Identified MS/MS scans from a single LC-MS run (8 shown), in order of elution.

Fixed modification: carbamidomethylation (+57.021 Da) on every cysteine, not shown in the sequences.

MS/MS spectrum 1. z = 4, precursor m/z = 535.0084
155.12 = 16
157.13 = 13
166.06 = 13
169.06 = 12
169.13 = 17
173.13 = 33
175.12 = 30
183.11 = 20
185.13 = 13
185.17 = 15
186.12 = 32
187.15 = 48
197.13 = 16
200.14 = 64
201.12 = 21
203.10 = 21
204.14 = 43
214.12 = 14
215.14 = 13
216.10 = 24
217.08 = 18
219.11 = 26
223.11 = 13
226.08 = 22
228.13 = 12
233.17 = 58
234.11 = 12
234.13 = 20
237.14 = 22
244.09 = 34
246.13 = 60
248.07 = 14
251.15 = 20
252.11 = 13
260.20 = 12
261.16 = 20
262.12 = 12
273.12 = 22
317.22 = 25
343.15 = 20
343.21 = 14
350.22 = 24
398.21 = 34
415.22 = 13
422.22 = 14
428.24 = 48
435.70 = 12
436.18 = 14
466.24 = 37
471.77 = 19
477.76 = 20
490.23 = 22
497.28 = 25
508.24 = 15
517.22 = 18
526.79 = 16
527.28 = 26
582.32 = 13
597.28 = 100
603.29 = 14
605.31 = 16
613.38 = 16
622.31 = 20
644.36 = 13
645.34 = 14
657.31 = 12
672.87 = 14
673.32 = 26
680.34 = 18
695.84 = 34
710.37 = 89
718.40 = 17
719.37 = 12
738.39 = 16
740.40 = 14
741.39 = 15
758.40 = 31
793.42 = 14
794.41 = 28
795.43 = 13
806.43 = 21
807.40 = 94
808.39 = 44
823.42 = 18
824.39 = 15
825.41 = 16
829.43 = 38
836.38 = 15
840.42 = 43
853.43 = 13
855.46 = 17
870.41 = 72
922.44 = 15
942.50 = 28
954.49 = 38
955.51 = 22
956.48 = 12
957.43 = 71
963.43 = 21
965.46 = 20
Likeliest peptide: NSEHVQENEQLANFVHNK
Chance of being right: 90%
Modifications: none
Mass error: +2.8 ppm
Cleavages seen: 7 of 17
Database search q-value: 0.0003
Explained peaks: 226.08 b4-NH3^2+, 261.16 y2, 398.21 y3, 415.22 y7^2+, 471.77 y8^2+, 497.28 y4, 527.28 y9-NH3^2+, 644.36 y5, 758.40 y6, 829.43 y7, 870.41 b15^2+

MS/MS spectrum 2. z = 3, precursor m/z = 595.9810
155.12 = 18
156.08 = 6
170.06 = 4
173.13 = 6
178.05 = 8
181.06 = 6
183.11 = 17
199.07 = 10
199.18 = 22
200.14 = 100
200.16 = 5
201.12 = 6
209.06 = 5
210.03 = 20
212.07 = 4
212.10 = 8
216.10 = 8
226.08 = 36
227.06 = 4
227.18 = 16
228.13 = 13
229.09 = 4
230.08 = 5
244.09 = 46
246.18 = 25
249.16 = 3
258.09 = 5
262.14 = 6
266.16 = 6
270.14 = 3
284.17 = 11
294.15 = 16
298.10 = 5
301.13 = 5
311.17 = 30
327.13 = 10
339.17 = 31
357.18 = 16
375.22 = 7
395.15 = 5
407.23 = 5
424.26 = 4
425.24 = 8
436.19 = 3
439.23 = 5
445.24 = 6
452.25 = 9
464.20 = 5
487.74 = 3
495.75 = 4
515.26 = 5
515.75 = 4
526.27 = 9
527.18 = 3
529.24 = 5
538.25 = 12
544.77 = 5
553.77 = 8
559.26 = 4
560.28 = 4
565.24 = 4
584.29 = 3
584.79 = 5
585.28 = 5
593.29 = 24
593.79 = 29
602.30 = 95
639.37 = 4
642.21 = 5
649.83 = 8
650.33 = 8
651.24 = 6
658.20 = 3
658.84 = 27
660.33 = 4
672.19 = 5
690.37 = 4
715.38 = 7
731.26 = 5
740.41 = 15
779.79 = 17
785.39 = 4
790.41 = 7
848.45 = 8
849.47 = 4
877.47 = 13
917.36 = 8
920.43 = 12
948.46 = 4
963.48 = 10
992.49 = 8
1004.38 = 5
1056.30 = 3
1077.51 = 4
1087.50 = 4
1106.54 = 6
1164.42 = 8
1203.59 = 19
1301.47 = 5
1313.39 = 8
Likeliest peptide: ENILLPNDHTINQHK
Chance of being right: 99%
Modifications: none
Mass error: +2.4 ppm
Cleavages seen: 11 of 14
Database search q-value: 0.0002
Explained peaks: 199.18 IL-CO internal, 200.14 NI-CO internal, 212.10 PN internal, 216.10 a2, 226.08 b2-H2O, 227.06 b2-NH3, 227.18 IL internal, 228.13 NI internal, 244.09 b2, 266.16 y2-H2O, 284.17 y2, 327.13 PND internal, 339.17 b3-H2O, 357.18 b3, 439.23 y7^2+, 452.25 b4-H2O, 515.26 b9-NH3^2+, 526.27 y4, 544.77 y9-H2O^2+, 553.77 y9^2+, 565.24 PNDHT internal, 593.29 y10-H2O^2+, 593.79 y10-NH3^2+, 602.30 y10^2+, 639.37 y5, 650.33 y11-NH3^2+, 658.84 y11^2+, 715.38 y12^2+, 740.41 y6, 877.47 y7, 992.49 y8, 1106.54 y9, 1203.59 y10

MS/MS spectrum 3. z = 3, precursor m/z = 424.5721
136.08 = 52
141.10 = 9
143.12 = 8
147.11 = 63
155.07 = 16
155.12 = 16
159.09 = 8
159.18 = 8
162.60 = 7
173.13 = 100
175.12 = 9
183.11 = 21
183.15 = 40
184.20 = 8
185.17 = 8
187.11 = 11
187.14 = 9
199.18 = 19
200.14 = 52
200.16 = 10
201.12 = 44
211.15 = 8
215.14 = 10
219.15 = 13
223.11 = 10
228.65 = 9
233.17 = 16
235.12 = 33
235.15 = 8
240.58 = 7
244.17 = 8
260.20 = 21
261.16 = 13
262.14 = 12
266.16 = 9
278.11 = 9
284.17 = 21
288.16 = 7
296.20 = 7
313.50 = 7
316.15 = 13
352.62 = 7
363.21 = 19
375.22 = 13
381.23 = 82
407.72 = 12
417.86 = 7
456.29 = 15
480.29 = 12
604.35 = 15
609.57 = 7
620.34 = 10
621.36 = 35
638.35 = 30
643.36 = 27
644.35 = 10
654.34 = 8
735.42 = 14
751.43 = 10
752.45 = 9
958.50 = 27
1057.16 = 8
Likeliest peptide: LSISDIYVPHK
Chance of being right: 99%
Modifications: none
Mass error: +1.8 ppm
Cleavages seen: 7 of 10
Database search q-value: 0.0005
Explained peaks: 136.08 immonium Y, 147.11 y1, 173.13 a2, 183.11 b2-H2O, 201.12 b2, 235.12 PH internal, 266.16 y2-H2O, 284.17 y2, 288.16 SIS internal, 296.20 b3-H2O, 316.15 ISD internal, 363.21 y3-H2O, 381.23 y3, 480.29 y4, 643.36 y5, 958.50 y8

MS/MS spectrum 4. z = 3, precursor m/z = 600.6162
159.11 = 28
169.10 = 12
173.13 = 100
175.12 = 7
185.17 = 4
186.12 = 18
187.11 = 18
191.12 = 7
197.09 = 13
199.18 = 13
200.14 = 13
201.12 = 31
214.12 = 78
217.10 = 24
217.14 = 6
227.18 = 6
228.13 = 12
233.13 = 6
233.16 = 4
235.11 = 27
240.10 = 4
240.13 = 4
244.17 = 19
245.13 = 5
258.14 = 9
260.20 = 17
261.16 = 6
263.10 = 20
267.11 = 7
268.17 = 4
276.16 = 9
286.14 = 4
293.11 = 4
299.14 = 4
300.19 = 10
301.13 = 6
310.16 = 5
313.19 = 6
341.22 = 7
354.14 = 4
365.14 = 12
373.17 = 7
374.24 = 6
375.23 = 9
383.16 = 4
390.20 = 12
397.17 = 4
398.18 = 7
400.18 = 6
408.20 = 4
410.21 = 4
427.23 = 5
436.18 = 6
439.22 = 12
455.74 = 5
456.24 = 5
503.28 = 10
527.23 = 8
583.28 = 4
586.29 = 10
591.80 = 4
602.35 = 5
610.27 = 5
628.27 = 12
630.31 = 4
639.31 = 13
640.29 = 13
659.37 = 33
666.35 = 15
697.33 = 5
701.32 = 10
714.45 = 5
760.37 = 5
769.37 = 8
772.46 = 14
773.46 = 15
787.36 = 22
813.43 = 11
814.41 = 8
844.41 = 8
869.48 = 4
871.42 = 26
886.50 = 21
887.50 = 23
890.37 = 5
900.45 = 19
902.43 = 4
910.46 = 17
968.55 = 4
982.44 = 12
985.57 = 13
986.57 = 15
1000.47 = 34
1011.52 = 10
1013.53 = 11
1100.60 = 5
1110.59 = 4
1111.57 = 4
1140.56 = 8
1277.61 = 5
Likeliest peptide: FDPYHETPFYLNEK
Chance of being right: 99%
Modifications: none
Mass error: +3.6 ppm
Cleavages seen: 10 of 13
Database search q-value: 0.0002
Explained peaks: 235.11 a2, 258.14 y2-H2O, 263.10 b2, 276.16 y2, 373.17 y3-NH3, 390.20 y3, 455.74 y7^2+, 456.24 y7^2+ M+1, 503.28 y4, 630.31 y10-H2O^2+, 639.31 y10^2+, 666.35 y5, 760.37 y12-H2O^2+, 769.37 y12^2+, 813.43 y6, 890.37 b7, 910.46 y7, 1011.52 y8, 1140.56 y9, 1277.61 y10

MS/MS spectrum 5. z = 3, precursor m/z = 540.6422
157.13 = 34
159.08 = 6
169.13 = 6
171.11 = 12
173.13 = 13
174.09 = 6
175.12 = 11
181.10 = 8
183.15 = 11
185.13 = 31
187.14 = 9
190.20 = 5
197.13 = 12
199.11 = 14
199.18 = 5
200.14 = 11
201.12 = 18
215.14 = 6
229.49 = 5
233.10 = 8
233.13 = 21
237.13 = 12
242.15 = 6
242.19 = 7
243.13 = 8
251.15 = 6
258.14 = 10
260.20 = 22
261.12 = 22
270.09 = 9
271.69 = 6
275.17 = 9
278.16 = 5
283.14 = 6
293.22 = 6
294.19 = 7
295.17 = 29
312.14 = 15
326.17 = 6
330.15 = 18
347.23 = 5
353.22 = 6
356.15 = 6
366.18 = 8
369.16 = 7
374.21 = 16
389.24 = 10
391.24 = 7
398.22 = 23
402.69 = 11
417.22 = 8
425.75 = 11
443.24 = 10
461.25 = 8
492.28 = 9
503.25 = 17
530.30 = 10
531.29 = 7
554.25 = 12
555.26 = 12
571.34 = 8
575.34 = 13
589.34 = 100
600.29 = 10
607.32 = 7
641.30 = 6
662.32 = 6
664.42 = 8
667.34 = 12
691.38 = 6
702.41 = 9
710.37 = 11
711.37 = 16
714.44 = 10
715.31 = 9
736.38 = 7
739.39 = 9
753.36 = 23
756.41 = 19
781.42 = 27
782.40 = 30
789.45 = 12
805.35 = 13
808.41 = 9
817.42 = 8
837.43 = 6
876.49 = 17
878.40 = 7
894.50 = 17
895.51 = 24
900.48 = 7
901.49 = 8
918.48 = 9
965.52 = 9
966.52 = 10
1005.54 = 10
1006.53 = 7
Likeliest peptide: IKPYIESSLPTMLK
Chance of being right: 99%
Modifications: none
Mass error: +2.7 ppm
Cleavages seen: 9 of 13
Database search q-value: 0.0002
Explained peaks: 242.19 b2, 260.20 y2, 295.17 y5^2+, 312.14 PTM-H2O internal, 330.15 PTM internal, 374.21 y3-NH3, 391.24 y3, 443.24 LPTM internal, 492.28 y4, 503.25 PYIE internal, 571.34 y5-H2O, 589.34 y5, 702.41 y6, 789.45 y7, 876.49 y8, 900.48 b8-H2O, 918.48 b8, 1005.54 y9

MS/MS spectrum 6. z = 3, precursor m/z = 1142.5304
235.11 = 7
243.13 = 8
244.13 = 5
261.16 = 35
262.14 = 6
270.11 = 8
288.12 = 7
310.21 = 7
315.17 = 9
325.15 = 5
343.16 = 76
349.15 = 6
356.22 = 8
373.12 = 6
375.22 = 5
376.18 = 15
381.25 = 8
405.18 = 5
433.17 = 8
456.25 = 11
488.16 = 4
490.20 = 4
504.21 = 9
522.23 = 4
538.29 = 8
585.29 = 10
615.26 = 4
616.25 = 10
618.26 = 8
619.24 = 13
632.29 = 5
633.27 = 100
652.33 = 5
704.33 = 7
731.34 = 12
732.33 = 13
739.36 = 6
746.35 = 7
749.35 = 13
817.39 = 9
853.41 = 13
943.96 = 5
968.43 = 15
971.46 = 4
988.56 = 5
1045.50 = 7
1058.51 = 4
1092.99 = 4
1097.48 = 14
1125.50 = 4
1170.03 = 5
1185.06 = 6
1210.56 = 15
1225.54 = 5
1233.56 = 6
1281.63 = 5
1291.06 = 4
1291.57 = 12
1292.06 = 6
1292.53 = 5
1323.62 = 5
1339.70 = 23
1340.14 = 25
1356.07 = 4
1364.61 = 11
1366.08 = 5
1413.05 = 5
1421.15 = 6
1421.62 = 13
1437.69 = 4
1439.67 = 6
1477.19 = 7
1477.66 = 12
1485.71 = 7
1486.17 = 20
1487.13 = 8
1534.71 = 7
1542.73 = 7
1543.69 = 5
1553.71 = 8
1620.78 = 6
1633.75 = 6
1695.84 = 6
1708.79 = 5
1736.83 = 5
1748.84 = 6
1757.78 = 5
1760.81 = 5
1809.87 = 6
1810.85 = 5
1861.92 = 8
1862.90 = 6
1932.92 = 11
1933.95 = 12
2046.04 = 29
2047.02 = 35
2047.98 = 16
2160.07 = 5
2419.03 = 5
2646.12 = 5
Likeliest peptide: NDLIELFDESYNYDKENILEDNSNYLDK
Chance of being right: 99%
Modifications: none
Mass error: +6.5 ppm
Cleavages seen: 19 of 27
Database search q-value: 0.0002
Explained peaks: 244.13 y2-H2O, 262.14 y2, 315.17 a3, 325.15 b3-H2O, 343.16 b3, 356.22 LIE internal, 375.22 y3, 456.25 b4, 538.29 y4, 585.29 b5, 652.33 y5, 739.36 y6, 853.41 y7, 968.43 y8, 1097.48 y9, 1125.50 y18^2+, 1210.56 y10, 1233.56 y20^2+, 1291.06 y21^2+, 1291.57 y21^2+ M+1, 1323.62 y11, 1356.07 y22-NH3^2+, 1364.61 y22^2+, 1421.15 y23^2+, 1437.69 y12, 1809.87 y15

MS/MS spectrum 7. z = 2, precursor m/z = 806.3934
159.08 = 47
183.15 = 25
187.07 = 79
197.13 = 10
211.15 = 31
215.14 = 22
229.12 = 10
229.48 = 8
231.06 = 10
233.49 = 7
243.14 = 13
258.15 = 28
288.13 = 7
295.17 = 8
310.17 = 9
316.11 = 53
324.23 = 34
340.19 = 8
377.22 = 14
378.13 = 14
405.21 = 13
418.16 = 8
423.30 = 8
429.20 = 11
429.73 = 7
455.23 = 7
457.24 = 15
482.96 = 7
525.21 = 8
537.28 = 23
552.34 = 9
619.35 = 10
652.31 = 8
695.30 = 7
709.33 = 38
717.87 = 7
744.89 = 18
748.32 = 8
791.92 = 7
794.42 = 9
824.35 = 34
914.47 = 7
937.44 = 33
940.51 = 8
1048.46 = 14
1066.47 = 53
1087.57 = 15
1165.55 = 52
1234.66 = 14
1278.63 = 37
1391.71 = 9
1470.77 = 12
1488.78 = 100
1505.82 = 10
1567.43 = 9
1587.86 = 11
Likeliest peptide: DDFFFEQLIFYK
Chance of being right: 90%
Modifications: none
Mass error: +4.1 ppm
Cleavages seen: 6 of 11
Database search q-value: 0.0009
Explained peaks: 231.06 b2, 310.17 y2, 378.13 b3, 457.24 y3, 940.51 y7, 1087.57 y8, 1234.66 y9

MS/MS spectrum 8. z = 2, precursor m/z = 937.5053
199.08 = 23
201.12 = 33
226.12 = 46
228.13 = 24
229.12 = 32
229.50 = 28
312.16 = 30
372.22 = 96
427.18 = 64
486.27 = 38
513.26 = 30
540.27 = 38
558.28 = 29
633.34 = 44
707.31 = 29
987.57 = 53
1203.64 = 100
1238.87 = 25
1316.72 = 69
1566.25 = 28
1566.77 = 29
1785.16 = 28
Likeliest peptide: ESLDLLSELLQFNPQK
Chance of being right: 90%
Modifications: none
Mass error: +6.8 ppm
Cleavages seen: 6 of 15
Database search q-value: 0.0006
Explained peaks: 201.12 SL internal, 226.12 PQ internal, 229.12 LD internal, 312.16 b3-H2O, 372.22 y3, 427.18 b4-H2O, 486.27 y4, 540.27 b5-H2O, 558.28 b5, 633.34 y5, 987.57 y8, 1203.64 y10, 1316.72 y11

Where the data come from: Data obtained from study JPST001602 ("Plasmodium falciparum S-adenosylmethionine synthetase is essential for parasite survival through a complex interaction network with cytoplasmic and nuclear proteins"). Conditions of this sample: organism: Plasmodium falciparum; strain: NF54; extract: streptavidin pull-down of biotinylated proteins; method: nanoLC-MS/MS Orbitrap Exploris 480 DDA positive mode. The protease here was trypsin. Tandem mass spectra were obtained by HCD.